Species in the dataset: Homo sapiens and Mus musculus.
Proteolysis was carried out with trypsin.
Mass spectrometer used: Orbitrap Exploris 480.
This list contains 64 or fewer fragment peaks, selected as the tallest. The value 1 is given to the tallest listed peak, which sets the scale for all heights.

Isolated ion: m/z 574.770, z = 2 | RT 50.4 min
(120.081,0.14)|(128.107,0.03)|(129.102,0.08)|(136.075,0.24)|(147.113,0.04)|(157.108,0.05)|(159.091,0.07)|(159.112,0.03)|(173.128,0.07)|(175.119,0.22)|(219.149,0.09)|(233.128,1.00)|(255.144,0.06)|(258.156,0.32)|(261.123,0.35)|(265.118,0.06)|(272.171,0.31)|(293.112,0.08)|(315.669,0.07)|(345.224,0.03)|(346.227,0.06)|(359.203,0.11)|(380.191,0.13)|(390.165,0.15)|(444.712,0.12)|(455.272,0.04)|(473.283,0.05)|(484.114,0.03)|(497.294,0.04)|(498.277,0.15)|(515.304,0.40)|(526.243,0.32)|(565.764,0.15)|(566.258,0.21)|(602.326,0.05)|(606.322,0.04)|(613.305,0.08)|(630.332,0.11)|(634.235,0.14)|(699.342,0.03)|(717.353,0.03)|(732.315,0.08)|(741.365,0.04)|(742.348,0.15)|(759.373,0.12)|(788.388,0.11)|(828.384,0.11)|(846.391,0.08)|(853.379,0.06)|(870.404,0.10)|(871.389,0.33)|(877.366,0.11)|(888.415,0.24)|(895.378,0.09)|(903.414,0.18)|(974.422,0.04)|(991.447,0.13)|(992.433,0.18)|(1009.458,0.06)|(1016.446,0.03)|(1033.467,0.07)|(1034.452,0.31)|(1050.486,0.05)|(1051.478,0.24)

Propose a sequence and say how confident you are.
PYEEDSRPR
Probability correct: 99%

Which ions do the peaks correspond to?
- 175.119: y1
- 272.171: y2
- 515.304: y4
- 258.156: y4++
- 630.332: y5
- 315.669: y5++
- 759.373: y6
- 380.191: y6++
- 888.415: y7
- 444.712: y7++
- 1051.478: y8
- 526.243: y8++
- 261.123: b2
- 390.165: b3
- 634.235: b5
- 877.366: b7
- 974.422: b8
- 157.108: y1-H2O
- 255.144: y2-NH3
- 497.294: y4-H2O
- 498.277: y4-NH3
- 613.305: y5-NH3
- 741.365: y6-H2O
- 742.348: y6-NH3
- 870.404: y7-H2O
- 871.389: y7-NH3
- 1033.467: y8-H2O
- 1034.452: y8-NH3
- 233.128: a2
- 565.764: parent-H2O++
- 566.258: parent-NH3++
- 265.118: int(YE-CO)
- 293.112: int(YE)
- 136.075: imm. Y

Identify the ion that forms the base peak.
m/z 233.128 is a2: the first 2 residues (PY), charge 1+, minus CO.

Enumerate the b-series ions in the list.
b2, b3, b5, b7 and b8.